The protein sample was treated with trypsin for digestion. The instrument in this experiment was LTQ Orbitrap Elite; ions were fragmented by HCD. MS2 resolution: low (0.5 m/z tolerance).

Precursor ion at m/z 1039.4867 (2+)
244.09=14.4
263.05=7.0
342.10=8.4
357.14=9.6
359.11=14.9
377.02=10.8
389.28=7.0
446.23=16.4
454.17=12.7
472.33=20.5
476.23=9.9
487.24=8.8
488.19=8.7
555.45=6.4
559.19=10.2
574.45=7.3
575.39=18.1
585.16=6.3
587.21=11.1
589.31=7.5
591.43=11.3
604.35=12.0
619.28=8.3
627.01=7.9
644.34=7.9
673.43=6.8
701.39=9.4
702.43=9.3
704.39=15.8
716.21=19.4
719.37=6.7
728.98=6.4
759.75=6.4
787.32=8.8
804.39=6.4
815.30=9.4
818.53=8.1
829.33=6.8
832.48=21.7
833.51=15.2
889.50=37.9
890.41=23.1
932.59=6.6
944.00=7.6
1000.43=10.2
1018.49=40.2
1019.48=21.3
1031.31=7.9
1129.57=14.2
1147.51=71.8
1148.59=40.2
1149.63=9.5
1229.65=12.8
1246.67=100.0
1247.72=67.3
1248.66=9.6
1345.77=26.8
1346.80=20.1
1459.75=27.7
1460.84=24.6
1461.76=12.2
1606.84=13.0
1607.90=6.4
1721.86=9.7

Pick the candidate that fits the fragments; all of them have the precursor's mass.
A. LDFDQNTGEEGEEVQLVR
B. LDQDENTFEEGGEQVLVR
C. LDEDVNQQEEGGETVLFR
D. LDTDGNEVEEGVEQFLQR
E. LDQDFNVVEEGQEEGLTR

E. Tally of matched b and y ions: 5 for A, 4 for B, 0 for C, 0 for D and 18 for E.

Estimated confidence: almost certain
Peak identities: 389.28 y3; 446.23 y4; 575.39 y5; 704.39 y6; 889.50 y8; 1018.49 y9; 1147.51 y10; 574.45 y10 2+; 1246.67 y11; 1345.77 y12; 673.43 y12 2+; 1459.75 y13; 1606.84 y14; 1721.86 y15; 357.14 b3; 472.33 b4; 619.28 b5; 1129.57 y10-H2O; 454.17 b4-H2O; 716.21 b6-NH3; 591.43 a5; 804.39 a7; 832.48 y7 or b7; 1229.65 y11-NH3 or b11-NH3; 1031.31 prec-NH3 2+; 890.41 y8 M+1; 1019.48 y9 M+1; 1148.59 y10 M+1; 1247.72 y11 M+1; 1346.80 y12 M+1; 1460.84 y13 M+1; 1607.90 y14 M+1